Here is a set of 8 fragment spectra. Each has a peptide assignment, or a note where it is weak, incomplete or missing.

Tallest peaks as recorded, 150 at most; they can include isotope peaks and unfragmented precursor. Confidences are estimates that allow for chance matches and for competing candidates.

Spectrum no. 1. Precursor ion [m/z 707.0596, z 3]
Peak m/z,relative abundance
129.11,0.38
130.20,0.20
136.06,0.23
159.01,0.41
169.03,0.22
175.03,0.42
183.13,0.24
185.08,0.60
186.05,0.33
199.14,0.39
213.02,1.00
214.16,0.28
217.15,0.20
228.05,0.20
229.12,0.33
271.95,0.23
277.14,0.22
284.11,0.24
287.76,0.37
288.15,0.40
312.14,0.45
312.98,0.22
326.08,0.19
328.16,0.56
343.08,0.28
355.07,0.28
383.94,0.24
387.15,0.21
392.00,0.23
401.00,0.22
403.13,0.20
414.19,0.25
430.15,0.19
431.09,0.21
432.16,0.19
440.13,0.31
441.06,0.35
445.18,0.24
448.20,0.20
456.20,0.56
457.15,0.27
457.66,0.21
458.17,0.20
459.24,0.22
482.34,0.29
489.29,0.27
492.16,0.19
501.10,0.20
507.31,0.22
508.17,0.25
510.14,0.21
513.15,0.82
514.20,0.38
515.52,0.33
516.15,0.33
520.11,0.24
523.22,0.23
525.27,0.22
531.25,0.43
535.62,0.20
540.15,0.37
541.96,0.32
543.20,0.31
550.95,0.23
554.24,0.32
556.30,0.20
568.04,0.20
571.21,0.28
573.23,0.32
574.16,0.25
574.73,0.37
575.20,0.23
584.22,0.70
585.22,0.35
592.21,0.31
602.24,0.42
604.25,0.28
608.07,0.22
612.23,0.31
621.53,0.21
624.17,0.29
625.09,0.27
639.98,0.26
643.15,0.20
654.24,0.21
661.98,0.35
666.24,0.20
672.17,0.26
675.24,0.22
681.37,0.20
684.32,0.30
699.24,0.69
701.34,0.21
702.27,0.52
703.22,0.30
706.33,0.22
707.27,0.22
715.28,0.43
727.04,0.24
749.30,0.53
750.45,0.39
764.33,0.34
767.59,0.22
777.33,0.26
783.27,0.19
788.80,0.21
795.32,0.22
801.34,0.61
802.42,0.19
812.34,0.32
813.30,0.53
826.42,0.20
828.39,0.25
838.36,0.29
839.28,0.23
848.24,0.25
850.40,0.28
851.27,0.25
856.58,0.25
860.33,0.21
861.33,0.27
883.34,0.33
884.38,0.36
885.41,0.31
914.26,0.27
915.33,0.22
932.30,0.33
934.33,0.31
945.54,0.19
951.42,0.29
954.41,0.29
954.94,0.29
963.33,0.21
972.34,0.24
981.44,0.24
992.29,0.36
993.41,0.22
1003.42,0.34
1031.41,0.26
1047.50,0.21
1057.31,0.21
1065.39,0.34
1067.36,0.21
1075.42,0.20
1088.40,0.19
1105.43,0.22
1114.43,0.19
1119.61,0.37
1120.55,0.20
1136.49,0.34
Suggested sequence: VLVIDLDSQANTTFATGLIK
Probability: 0.99
Protein's organism: Trichodesmium erythraeum
Annotation:
* 213.02 = b2+
* 185.08 = a2+
* 749.30 = y7+
* 312.14 = b3+
* 531.25 = y5+
* 602.24 = y6+
* 540.15 = b5+
* 1136.49 = y11+
* 1065.39 = y10+
* 951.42 = y9+
* 850.40 = y8+
* 284.11 = a3+
* 430.15 = y4+

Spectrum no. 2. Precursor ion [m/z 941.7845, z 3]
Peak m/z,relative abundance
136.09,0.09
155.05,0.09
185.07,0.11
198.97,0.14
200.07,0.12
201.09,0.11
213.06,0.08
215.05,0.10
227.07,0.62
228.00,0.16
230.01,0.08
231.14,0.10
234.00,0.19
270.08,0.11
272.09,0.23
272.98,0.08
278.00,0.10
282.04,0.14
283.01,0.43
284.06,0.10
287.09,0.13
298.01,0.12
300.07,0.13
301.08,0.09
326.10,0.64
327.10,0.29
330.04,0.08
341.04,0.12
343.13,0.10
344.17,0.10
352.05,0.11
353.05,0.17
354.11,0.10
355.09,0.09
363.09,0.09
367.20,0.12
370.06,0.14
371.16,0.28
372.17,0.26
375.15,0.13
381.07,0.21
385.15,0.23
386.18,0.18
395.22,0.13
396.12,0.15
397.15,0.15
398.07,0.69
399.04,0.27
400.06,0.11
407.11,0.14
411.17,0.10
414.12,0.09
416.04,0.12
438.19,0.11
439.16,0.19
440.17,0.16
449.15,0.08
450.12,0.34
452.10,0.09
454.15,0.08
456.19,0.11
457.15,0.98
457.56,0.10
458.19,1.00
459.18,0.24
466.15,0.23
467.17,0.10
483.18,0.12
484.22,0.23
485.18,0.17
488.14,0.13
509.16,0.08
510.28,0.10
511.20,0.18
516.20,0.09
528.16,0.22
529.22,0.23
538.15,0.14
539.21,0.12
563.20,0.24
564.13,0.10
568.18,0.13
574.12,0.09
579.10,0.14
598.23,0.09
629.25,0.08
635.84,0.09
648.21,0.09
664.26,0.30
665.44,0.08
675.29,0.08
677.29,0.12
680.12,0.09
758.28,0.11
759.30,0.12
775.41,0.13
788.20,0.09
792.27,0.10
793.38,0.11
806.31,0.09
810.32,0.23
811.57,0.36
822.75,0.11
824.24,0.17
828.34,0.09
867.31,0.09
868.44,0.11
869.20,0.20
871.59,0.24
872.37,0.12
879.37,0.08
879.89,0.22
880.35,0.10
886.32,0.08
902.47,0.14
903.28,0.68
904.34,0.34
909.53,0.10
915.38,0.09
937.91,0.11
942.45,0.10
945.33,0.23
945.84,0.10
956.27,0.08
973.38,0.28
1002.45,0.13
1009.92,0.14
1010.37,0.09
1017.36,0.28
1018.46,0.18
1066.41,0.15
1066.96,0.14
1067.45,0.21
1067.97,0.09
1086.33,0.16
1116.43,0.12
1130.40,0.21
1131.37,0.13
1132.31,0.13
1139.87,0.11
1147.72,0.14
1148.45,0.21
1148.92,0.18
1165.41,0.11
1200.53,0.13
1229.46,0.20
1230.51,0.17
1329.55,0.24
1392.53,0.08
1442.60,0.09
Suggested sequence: no confident match

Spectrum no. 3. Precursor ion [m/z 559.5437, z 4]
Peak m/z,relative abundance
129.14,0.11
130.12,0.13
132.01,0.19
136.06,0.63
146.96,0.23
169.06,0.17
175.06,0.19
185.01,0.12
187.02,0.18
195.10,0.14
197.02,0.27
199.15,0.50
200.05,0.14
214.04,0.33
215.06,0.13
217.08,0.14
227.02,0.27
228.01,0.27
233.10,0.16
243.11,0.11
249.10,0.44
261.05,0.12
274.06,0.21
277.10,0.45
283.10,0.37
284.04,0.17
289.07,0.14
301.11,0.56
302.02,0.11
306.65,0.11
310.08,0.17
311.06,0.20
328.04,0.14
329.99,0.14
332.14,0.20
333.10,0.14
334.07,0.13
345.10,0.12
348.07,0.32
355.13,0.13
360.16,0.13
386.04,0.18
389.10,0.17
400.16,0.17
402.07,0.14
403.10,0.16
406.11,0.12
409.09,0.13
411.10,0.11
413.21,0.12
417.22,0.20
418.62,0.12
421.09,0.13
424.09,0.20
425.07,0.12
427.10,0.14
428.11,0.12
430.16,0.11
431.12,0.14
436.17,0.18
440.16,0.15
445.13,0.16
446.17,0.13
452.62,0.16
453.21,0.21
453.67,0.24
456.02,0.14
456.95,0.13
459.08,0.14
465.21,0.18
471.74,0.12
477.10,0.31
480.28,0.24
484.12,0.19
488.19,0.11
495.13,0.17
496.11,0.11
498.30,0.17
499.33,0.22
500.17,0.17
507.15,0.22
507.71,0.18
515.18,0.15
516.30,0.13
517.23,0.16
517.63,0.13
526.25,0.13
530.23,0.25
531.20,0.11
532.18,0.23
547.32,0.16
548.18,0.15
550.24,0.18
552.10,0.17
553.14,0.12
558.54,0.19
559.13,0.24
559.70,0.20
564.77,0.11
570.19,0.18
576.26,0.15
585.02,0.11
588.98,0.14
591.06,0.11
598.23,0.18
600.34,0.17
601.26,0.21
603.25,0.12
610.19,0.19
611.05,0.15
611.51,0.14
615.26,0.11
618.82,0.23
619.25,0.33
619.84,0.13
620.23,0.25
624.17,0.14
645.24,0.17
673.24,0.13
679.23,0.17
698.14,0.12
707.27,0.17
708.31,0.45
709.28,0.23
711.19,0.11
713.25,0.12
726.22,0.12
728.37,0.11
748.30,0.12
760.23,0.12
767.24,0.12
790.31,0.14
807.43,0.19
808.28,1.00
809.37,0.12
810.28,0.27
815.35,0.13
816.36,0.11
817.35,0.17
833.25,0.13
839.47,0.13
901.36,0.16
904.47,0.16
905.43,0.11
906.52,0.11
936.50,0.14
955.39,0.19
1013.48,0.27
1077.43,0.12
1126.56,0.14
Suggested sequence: no confident match

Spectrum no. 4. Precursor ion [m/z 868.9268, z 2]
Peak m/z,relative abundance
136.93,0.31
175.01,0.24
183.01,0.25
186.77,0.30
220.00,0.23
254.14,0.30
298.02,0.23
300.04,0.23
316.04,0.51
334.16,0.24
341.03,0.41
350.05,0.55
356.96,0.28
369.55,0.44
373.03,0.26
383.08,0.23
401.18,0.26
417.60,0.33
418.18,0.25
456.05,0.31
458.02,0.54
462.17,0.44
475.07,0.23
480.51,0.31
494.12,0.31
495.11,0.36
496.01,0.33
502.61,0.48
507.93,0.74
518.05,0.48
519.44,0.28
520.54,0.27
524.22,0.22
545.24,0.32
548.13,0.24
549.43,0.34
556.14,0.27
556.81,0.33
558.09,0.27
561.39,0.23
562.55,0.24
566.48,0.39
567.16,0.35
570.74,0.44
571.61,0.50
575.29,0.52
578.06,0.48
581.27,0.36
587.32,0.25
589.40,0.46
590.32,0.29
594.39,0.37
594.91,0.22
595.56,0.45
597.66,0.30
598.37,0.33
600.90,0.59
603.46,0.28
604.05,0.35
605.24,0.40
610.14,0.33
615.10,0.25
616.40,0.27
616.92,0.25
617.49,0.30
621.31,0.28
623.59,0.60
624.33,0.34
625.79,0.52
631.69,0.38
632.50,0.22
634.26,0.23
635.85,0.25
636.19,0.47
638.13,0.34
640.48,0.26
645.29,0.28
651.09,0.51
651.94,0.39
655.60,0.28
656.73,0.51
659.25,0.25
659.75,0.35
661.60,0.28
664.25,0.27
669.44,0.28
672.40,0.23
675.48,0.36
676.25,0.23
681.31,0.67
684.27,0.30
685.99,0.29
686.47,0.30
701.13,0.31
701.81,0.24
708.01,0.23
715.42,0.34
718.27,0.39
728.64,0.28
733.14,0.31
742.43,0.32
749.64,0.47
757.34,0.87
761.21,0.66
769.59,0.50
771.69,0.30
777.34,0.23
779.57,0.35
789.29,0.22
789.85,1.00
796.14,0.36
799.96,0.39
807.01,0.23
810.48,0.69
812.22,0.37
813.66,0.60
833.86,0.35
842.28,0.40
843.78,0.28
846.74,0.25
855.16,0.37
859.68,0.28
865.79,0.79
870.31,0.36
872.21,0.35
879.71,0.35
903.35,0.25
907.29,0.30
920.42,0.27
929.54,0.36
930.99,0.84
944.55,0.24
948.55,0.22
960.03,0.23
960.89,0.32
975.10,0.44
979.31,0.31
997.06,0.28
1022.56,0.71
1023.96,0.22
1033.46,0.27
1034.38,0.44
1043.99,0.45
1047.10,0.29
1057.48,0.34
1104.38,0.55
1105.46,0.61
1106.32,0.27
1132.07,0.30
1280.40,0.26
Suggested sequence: GEIYGLAGSQGEINNSK
Probability: 0.50
Annotation:
* 761.21 = y7+ or b8+
* 1104.38 = y11+
* 575.29 = y5+
* 462.17 = y4+
* 186.77 = b2+
* 859.68 = prec-H2O++
* 1033.46 = y10+ or b11+
* 558.09 = y5-NH3+
* 615.10 = b6-H2O+
* 300.04 = b3+

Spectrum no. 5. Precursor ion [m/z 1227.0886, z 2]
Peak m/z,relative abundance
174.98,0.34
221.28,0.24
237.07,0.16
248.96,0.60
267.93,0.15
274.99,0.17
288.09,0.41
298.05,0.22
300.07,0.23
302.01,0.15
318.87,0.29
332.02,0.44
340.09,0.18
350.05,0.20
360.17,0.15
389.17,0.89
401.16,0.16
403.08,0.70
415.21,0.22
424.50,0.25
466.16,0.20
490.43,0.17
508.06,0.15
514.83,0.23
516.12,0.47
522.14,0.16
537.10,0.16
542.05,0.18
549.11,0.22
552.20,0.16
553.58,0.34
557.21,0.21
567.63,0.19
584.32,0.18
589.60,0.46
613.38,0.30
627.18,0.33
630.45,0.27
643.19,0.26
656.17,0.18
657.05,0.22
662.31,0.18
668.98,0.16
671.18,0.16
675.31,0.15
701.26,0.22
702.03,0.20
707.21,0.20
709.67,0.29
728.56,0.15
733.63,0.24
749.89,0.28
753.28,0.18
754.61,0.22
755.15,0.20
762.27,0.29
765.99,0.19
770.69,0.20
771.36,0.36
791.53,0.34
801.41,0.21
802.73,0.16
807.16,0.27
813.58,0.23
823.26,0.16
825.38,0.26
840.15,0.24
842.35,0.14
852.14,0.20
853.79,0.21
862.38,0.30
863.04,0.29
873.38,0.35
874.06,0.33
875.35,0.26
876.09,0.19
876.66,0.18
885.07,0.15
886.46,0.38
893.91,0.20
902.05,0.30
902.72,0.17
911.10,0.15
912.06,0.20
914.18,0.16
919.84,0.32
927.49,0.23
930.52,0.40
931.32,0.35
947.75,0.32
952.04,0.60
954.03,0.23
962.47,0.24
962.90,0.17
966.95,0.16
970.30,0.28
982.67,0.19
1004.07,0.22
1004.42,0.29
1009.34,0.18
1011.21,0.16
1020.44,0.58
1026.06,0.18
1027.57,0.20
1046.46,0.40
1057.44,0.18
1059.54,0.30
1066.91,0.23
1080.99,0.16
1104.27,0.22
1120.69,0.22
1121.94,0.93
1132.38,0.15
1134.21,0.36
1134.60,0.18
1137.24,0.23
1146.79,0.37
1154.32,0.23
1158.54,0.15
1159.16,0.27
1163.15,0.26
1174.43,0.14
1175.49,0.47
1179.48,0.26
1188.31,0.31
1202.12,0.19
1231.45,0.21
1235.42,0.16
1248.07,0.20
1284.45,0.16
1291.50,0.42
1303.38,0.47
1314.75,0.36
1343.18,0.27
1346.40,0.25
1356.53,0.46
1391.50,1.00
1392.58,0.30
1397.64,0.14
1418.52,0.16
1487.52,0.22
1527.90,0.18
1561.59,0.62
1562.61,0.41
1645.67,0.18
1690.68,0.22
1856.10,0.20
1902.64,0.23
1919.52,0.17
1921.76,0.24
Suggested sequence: not identified

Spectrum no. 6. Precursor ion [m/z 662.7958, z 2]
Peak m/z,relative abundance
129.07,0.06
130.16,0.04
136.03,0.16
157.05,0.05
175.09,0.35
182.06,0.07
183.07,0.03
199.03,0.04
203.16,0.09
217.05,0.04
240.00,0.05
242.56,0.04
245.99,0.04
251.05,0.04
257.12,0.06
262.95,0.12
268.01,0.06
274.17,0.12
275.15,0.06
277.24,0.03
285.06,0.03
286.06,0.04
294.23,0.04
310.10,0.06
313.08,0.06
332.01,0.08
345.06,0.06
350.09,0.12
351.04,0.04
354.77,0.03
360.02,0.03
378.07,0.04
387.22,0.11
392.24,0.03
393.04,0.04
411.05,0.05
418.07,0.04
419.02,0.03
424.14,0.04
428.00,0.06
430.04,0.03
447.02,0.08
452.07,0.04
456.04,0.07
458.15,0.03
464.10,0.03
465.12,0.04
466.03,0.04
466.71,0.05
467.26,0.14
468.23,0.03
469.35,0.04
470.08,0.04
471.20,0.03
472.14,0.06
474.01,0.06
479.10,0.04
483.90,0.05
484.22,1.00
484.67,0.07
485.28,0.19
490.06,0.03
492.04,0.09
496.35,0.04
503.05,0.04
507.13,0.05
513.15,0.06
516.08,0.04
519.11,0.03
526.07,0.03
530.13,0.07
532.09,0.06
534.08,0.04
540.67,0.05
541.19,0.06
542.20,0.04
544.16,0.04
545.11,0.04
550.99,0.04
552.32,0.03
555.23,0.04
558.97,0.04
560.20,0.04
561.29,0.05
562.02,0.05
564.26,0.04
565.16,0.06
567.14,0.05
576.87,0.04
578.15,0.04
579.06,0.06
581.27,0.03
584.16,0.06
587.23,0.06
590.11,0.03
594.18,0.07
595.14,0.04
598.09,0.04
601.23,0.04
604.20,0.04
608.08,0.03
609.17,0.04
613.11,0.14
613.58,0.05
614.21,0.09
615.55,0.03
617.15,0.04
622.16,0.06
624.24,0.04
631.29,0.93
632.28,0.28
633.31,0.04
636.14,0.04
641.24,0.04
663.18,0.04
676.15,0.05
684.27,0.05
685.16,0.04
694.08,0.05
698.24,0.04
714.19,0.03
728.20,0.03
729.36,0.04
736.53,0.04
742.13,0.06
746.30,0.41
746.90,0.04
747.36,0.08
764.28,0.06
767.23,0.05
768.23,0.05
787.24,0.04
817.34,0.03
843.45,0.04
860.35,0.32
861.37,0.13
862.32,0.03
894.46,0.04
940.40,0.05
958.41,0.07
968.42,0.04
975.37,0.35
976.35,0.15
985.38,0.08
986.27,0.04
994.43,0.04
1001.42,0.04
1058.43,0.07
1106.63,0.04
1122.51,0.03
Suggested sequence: no peptide assigned

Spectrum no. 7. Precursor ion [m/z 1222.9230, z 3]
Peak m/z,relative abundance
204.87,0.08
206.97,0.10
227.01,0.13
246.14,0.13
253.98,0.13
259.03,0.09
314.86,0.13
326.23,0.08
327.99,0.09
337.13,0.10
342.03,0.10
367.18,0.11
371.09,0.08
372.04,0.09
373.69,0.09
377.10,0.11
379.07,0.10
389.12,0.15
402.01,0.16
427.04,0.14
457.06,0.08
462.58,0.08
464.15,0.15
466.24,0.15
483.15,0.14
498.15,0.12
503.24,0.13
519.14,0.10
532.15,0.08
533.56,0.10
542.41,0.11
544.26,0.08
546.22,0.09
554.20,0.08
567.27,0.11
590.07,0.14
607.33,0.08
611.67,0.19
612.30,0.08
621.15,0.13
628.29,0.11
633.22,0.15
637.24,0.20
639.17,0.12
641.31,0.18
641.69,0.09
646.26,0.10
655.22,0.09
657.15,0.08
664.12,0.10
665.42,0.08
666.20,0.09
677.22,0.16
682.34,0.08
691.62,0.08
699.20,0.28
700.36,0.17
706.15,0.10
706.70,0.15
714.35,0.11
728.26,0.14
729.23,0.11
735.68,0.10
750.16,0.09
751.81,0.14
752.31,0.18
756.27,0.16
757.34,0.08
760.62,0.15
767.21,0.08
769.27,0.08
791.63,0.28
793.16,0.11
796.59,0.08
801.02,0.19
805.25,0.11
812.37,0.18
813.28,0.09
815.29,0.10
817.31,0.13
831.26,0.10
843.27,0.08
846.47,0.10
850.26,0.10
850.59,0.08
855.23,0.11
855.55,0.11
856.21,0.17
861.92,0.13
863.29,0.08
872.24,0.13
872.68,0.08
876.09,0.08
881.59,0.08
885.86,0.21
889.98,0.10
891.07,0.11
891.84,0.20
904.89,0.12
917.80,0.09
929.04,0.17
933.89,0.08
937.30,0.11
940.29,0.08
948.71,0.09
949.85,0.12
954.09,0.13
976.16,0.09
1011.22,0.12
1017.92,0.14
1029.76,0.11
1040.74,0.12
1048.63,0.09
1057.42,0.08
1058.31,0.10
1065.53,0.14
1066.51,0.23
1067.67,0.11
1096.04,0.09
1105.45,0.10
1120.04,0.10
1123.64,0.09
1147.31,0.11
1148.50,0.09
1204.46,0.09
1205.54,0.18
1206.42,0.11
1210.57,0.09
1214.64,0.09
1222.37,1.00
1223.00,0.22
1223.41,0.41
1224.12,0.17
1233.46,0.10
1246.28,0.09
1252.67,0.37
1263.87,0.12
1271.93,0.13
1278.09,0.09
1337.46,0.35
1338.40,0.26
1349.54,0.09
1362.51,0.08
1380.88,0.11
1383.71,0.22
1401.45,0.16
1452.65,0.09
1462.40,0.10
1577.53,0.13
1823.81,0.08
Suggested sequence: no peptide assigned

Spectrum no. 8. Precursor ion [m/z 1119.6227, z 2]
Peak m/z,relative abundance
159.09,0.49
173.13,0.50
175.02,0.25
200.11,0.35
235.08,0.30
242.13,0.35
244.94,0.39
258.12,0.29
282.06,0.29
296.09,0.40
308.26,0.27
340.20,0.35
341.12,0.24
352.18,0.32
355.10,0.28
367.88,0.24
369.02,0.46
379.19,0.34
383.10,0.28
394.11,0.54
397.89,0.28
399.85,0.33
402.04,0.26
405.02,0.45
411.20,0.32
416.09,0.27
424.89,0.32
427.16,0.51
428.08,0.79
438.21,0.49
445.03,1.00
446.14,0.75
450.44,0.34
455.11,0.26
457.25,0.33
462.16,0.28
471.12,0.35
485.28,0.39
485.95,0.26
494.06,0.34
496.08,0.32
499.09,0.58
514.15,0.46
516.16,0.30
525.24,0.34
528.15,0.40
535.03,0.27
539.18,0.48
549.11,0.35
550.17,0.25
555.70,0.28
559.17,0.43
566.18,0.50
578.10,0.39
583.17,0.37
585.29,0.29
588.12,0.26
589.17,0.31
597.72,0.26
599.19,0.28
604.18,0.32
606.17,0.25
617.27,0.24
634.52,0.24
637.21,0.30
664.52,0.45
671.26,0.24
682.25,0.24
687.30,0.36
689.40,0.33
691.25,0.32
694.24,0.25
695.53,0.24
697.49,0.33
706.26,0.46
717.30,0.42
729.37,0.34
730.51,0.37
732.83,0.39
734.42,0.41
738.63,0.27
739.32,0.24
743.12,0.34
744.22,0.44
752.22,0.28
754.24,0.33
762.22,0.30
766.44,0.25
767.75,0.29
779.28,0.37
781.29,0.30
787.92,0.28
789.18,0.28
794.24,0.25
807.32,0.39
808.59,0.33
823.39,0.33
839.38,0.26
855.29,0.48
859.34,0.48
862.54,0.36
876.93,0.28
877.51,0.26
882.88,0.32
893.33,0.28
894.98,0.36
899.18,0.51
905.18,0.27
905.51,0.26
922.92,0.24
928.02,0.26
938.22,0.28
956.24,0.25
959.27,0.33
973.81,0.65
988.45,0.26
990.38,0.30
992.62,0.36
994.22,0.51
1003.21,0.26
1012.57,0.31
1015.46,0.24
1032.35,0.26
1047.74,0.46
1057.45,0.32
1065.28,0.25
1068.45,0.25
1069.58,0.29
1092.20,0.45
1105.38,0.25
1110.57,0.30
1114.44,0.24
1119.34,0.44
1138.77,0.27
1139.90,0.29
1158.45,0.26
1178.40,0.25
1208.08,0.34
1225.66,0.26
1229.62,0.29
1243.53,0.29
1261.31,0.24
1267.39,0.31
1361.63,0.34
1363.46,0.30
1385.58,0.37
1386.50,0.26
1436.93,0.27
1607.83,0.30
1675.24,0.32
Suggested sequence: unassigned

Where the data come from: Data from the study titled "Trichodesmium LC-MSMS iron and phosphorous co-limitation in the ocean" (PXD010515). organism=Trichodesmium erythraeum IMS101. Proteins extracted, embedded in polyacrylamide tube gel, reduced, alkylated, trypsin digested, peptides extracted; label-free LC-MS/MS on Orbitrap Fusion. The sample: strain: IMS101. The proteins had been digested by trypsin. Analysis was carried out on Orbitrap Fusion. Low-resolution MS/MS; allow 0.5 m/z on fragment masses.